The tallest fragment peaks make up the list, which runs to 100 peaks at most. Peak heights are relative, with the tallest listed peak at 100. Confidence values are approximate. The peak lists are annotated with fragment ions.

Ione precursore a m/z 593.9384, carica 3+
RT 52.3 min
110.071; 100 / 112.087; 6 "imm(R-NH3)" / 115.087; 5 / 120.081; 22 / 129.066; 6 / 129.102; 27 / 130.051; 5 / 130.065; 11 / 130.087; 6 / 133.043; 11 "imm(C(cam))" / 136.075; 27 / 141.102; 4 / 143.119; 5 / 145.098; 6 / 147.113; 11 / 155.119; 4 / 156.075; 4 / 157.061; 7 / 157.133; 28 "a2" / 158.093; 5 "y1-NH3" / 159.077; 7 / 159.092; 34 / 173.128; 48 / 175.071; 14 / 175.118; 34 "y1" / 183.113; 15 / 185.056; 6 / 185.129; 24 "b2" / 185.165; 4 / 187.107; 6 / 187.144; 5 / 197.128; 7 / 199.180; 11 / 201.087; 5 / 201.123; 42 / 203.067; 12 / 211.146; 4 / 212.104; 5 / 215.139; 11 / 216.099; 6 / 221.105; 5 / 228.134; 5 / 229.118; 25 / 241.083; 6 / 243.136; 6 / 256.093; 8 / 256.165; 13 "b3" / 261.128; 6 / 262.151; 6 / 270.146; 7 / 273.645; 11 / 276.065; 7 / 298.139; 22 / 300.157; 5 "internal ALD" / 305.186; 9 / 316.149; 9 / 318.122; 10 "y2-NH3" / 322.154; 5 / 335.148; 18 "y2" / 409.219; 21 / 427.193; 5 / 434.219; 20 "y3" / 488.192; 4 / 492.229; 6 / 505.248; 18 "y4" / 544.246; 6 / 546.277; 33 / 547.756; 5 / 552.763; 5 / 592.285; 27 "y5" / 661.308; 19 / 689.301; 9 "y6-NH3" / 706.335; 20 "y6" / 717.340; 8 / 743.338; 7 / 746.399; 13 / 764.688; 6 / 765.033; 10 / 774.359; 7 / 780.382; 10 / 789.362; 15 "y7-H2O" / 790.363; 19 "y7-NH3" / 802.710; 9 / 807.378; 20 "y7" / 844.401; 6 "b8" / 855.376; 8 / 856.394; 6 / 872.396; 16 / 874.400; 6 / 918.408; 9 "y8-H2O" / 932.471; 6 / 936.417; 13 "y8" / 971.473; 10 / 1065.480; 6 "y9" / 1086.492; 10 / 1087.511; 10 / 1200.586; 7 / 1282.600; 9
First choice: LAALDC(cam)AEETNSAVC(cam)R
Confidence in the match: 99%
Modifications: carbamidomethylation on C6 and carbamidomethylation on C15
Elemental formula: C70H118N22O28S2
Mass error: +0.4 ppm
Explained intensity: 27%
Source protein: Sulfhydryl oxidase 1 (QSOX1, O00391)
Residues: 96-111
Species: Homo sapiens
Peptide ends: one end was not made by the enzyme

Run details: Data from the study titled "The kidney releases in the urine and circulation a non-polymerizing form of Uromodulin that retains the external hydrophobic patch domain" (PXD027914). The analysed material came from Homo sapiens. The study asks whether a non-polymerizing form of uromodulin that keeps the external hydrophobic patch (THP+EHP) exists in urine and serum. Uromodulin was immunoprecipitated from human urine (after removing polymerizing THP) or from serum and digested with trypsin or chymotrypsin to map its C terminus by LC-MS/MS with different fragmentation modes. Protein digestion was performed with trypsin. Fragmented by HCD.